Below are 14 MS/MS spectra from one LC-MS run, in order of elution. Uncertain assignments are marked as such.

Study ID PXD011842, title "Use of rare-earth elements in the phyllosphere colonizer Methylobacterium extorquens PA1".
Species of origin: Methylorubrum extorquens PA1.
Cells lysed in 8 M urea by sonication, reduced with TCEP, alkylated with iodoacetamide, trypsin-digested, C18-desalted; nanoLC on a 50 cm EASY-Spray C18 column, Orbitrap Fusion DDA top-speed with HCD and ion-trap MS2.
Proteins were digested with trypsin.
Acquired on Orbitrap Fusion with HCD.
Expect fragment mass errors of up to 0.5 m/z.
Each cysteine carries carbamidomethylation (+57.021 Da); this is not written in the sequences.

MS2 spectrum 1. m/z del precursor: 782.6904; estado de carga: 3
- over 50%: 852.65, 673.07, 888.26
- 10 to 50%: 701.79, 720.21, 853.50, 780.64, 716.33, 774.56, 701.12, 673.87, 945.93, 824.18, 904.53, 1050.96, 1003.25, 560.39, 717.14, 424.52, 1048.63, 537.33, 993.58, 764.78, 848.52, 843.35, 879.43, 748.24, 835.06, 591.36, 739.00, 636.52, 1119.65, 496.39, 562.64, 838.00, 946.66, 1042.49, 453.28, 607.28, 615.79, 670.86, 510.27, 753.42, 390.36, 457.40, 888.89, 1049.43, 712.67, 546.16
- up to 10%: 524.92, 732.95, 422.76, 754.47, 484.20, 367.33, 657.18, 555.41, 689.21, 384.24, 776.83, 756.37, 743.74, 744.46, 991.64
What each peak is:
y20^2 852.65
y15^2 673.07
y21^2 888.26
y25^3 720.21
y18^2 780.64
y16^2 716.33
y24^3 701.12
y19^2 824.18
y9 904.53
y24^2 1050.96
y11 1048.63
y12 1119.65
y3 390.36
y11^2 524.92
precursor-H2O^3 776.83
y10 991.64
Sequence: STGPNDAGSGASPGAAGSGPTSGDKSR (confidence 99%)

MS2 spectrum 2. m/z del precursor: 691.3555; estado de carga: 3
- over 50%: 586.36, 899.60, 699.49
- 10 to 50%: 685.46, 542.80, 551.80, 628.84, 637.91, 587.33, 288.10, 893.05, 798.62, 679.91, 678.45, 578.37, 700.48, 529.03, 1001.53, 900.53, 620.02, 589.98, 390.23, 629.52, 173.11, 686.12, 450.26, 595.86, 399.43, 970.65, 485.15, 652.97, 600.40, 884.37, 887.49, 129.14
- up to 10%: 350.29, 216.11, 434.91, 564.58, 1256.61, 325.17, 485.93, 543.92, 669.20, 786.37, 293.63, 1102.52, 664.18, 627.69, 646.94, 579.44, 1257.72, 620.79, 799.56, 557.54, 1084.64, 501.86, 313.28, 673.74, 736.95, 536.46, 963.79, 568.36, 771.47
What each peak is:
y5 586.36
y8 899.60
y6 699.49
precursor-H2O^3 685.46
b11-H2O^2 542.80
b11^2 551.80
b13-H2O^2 628.84
b13^2 637.91
b3 288.10
y17^2 893.05
y7 798.62
b14-H2O^2 678.45
b12-H2O^2 578.37
y6 M+1 700.48
b10 1001.53
y8 M+1 900.53
y3 390.23
b2 173.11
y8^2 450.26
y17^3 595.86
y9 970.65
b6 600.40
b9 887.49
y1-H2O 129.14
y6^2 350.29
b13-H2O 1256.61
b8 786.37
y5^2 293.63
b11 1102.52
b13-H2O M+1 1257.72
y7 M+1 799.56
b11-H2O 1084.64
y14^2 736.95
y10^2 536.46
b19^2 963.79
y5-H2O 568.36
Sequence: N(+0.98)GDPSKGETNTATVLPVKDK (confidence 98%)

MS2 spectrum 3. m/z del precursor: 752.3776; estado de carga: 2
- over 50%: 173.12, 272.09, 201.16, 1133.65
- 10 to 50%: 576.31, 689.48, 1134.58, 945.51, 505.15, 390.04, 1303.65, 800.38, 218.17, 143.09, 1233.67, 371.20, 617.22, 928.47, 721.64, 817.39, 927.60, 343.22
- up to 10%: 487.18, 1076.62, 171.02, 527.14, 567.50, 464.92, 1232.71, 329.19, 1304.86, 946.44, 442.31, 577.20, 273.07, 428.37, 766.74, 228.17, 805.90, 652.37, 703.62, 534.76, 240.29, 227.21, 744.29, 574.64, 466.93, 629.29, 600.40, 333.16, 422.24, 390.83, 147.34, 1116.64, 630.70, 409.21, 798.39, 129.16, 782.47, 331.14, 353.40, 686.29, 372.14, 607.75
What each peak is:
a2 173.12
b3 272.09
b2 201.16
y11 1133.65
y6 576.31
y7 689.48
y11 M+1 1134.58
y9 945.51
y5 505.15
y4 390.04
y13 1303.65
y8-NH3 800.38
y2 218.17
b4 371.20
y12^2 617.22
b9 928.47
y8 817.39
a4 343.22
y5-H2O 487.18
y10 1076.62
y11^2 567.50
y12 1232.71
y9 M+1 946.44
y6 M+1 577.20
b5 428.37
y13^2 652.37
y3 333.16
y8^2 409.21
b8-NH3 798.39
y1-H2O 129.16
Sequence: TVAVGMQQIAN(+0.98)GDAK (confidence 99%)

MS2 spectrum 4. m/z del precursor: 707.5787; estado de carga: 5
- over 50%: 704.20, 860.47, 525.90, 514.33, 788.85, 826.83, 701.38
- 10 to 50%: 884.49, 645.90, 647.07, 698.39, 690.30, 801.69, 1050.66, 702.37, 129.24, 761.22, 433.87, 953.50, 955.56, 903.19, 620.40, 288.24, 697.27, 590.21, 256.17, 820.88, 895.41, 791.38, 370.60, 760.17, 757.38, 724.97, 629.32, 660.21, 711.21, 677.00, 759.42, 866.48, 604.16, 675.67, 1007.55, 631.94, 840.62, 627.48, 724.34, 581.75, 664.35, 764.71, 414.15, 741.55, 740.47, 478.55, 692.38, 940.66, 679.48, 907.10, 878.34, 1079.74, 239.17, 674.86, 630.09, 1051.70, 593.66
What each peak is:
precursor-H2O^5 704.20
y24^3 860.47
y10^2 525.90
y4 514.33
y22^3 788.85
y23^3 826.83
b9 884.49
y10 1050.66
y9 953.50
b10 955.56
y26^3 903.19
y2 288.24
b2 256.17
b15^2 757.38
y5 629.32
b9-H2O 866.48
b30^3 1007.55
b8^2 414.15
b7 740.47
b10^2 478.55
b2-NH3 239.17
y10 M+1 1051.70
y17^3 593.66
Sequence: VRPESGNSGATLSEKLEKSDGVIKPPAGVDPEIR as its M+1 isotope (confidence 99%)

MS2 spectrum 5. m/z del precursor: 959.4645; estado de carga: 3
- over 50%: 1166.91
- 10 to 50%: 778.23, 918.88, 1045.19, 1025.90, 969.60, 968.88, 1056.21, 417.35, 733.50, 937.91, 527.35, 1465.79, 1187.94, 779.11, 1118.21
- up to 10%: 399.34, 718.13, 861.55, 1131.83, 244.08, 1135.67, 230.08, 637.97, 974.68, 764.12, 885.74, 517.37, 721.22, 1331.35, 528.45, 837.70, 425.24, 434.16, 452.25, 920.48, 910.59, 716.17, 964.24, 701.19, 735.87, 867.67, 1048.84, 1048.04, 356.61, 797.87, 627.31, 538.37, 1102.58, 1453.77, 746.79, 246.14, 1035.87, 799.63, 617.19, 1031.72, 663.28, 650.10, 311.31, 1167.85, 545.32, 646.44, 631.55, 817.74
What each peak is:
y23^2 1166.91
y23^3 778.23
y18^2 918.88
y20^2 1025.90
y19^2 968.88
b4 417.35
y14^2 733.50
b5-H2O 527.35
y14 1465.79
y22^2 1118.21
b4-H2O 399.34
y2 244.08
b5 545.32
Sequence: VTDTQPGQLTGPTN(+0.98)GPNGPRADAEWAPK (confidence 80%)

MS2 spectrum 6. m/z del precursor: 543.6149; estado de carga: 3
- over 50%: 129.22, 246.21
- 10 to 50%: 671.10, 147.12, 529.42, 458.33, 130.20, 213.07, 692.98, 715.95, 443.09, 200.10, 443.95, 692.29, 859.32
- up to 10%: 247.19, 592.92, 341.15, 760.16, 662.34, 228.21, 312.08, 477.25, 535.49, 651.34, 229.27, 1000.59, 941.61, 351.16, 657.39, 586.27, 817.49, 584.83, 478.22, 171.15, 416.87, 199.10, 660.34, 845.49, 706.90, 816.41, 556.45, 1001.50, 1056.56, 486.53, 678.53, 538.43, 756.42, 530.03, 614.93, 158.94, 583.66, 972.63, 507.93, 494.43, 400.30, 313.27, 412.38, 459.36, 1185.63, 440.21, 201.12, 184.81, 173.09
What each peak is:
y1-H2O 129.22
y2 246.21
y1 147.12
y4 458.33
b4 or y8^2 443.09
b2 200.10
b12^2 692.29
b7 859.32
y2-H2O 228.21
y12^3 477.25
y11^2 651.34
y9 1000.59
y6 657.39
y10-H2O^2 584.83
y4 M+1 459.36
y4-H2O 440.21
Sequence: (+43.01)-GVKDWDDLAKPDVK (confidence 85%)

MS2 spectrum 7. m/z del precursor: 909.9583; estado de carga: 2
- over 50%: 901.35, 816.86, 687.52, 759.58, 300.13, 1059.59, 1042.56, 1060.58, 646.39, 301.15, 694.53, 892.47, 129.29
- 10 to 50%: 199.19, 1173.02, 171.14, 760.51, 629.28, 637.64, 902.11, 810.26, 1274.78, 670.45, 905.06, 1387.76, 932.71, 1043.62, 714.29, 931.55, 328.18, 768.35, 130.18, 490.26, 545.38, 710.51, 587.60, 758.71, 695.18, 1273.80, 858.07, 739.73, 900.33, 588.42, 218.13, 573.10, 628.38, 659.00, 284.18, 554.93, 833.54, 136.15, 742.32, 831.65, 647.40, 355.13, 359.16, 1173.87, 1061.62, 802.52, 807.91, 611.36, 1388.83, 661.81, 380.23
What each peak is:
y6 687.52
b7 759.58
b3 300.13
y9 1059.59
b6 646.39
y12^2 694.53
y1-H2O 129.29
b7 M+1 760.51
y11^2 637.64
y12 1387.76
y8 931.55
b5 545.38
y11 1273.80
precursor-H2O^2 900.33
y5 588.42
y2 218.13
b6-H2O 628.38
b7-NH3 742.32
b6 M+1 647.40
y7 802.52
y12 M+1 1388.83
Sequence: ADLMNTIQEDVNKQAK as its M+1 isotope (confidence 99%)

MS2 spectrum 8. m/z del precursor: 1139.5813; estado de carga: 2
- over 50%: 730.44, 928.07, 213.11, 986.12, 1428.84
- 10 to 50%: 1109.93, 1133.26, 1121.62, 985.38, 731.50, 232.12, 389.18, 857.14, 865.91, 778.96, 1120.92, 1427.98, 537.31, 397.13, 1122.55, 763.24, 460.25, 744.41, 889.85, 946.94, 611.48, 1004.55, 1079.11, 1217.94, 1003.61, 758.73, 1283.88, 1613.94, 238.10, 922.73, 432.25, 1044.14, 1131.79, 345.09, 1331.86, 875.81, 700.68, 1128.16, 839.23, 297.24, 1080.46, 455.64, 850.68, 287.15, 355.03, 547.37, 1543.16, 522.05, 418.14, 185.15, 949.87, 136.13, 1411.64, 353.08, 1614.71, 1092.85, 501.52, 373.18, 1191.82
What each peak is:
y8 730.44
y8 M+1 731.50
y2 232.12
y17^2 857.14
y14 1427.98
a6 537.31
b5-H2O 460.25
y10 1003.61
y16 1613.94
b9 850.68
b6-H2O 547.37
y4 418.14
immonium Y 136.13
b4-H2O 373.18
Sequence: VYGASSVADPLTLCLPAGSSVGR as its M+1 isotope (confidence 90%)

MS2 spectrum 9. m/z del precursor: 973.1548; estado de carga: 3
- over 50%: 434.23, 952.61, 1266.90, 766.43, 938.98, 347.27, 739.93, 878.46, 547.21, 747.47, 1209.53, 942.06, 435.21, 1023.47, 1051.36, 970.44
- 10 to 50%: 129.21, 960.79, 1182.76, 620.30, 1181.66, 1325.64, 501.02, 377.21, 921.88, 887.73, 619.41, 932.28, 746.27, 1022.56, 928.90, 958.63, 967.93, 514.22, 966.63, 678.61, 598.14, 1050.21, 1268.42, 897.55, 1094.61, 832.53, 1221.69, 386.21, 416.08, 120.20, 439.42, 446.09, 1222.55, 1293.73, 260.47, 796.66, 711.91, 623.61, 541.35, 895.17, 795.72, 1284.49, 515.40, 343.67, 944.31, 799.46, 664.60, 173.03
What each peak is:
y8 952.61
y23^2 1266.90
y6 766.43
y22^2 1209.53
y9 1051.36
y24^3 887.73
b9^2 514.22
b12^2 678.61
b5 598.14
y11 1221.69
b3 386.21
y11 M+1 1222.55
y7 895.17
b11 1284.49
Sequence: (+43.01)-TIKDPDSNIEQAIDLGLVGEPEHVER (confidence 35%)

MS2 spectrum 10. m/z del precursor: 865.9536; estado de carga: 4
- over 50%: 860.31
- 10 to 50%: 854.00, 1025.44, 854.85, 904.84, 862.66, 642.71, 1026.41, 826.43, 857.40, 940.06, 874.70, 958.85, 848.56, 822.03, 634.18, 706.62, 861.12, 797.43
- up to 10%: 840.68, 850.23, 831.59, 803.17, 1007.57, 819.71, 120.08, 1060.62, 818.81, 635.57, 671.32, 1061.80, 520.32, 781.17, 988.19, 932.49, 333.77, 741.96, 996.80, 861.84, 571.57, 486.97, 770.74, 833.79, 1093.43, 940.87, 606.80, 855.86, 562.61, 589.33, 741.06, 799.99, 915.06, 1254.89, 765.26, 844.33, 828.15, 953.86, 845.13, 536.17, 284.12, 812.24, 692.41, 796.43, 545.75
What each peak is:
y21^2 1025.44
y18^2 904.84
b8-NH3 857.40
y19^2 940.06
y13^2 634.18
b15^2 706.62
y8-H2O or y26^3 797.43
y22^2 1060.62
b13^2 635.57
y20^2 996.80
y15^2 741.06
b3 284.12
Sequence: VALVNDYVPVAAGAAGIAPDDLTPIGPSRGDASGPR as its M+1 isotope (confidence 90%)

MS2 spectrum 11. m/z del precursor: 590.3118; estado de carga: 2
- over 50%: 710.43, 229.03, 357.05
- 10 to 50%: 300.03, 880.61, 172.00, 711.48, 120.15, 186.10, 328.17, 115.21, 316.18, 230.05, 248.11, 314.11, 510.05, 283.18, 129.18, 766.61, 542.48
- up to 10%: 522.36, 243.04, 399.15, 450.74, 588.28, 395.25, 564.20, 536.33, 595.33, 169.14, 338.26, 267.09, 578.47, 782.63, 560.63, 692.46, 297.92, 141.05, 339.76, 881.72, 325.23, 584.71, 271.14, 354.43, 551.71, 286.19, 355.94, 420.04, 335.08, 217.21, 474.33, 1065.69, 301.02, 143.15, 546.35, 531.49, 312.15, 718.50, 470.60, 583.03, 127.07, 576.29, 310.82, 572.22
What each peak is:
y6 710.43
b3 229.03
b5 357.05
b4 300.03
y8 880.61
b2 172.00
y6 M+1 711.48
immonium F 120.15
b1 115.21
y2 248.11
y1-H2O 129.18
y4 542.48
y3 395.25
y5-H2O 595.33
y6-H2O 692.46
y8 M+1 881.72
y11 1065.69
Sequence: (+43.01)-AGGAGIPAFFTK (confidence 90%)

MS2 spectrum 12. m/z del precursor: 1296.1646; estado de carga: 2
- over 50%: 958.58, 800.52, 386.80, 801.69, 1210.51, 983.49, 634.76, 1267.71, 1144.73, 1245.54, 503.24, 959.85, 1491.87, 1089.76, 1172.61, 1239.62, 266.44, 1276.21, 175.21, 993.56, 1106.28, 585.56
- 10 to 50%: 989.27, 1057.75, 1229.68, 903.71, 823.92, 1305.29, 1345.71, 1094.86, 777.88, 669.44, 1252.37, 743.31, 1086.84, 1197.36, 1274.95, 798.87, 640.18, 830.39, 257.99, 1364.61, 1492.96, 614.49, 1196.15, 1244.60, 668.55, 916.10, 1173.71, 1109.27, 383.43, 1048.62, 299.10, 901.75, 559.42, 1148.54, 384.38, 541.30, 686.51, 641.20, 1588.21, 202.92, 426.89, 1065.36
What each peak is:
y9 958.58
y7 800.52
b10-NH3 983.49
y4 503.24
y14 1491.87
y11 1172.61
y1 175.21
b6 585.56
y10 1057.75
y14 M+1 1492.96
y11 M+1 1173.71
y3-H2O 299.10
y8 901.75
b7 686.51
Sequence: LLSEAATENAVFTADVGTPTVWAAR as its M+1 isotope (confidence 90%)

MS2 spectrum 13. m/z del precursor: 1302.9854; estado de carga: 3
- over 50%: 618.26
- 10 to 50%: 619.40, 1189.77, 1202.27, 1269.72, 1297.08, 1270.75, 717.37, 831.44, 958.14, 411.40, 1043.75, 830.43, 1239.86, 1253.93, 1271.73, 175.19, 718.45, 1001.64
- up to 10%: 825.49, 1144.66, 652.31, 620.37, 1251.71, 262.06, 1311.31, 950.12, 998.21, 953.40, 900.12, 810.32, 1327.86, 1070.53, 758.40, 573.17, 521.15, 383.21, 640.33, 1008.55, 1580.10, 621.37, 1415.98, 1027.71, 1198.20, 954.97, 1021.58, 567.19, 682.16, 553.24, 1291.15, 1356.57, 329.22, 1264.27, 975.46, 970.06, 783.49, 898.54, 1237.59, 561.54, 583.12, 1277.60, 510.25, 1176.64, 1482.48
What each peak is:
y6 618.26
y6 M+1 619.40
b22^2 1189.77
y12 1269.72
y12 M+1 1270.75
y7 717.37
b8-NH3 831.44
y10 1043.75
y8 830.43
b23^2 1253.93
y1 175.19
b6 652.31
y12-H2O 1251.71
y2 262.06
y17^2 900.12
y5 521.15
b5 553.24
Sequence: LQPDVVVPMHCSGLNFALEAQAQMPENVIVPTTGSR as its M+1 isotope (confidence 90%)

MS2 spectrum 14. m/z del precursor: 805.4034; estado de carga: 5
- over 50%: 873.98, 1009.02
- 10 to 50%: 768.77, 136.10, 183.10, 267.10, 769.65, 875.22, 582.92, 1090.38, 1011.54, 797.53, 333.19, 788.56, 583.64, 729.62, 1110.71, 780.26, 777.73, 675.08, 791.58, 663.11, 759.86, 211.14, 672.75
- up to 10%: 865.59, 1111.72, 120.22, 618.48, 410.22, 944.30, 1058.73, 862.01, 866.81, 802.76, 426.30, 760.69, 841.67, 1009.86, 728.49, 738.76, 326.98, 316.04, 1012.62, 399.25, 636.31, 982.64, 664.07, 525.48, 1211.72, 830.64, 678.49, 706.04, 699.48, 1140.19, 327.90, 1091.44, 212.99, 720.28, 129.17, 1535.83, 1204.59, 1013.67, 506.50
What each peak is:
y15^2 873.98
y13^2 768.77
immonium Y 136.10
a2 267.10
y8 1011.54
y2 333.19
y9 1110.71
y11^2 663.11
y9 M+1 1111.72
immonium F 120.22
b3 410.22
y6 841.67
y5 728.49
y2-NH3 316.04
y8 M+1 1012.62
y12^2 720.28
y1-H2O 129.17
y8^2 506.50
Sequence: FFDWAYKNGDKLATELDYVPLPDN(+0.98)VVGLIHEEWK (confidence 70%); alternatively FFDWAYKN(+0.98)GDKLATELDYVPLPDNVVGLIHEEWK (confidence 10%)
Positional isomers that this scan does not fully resolve.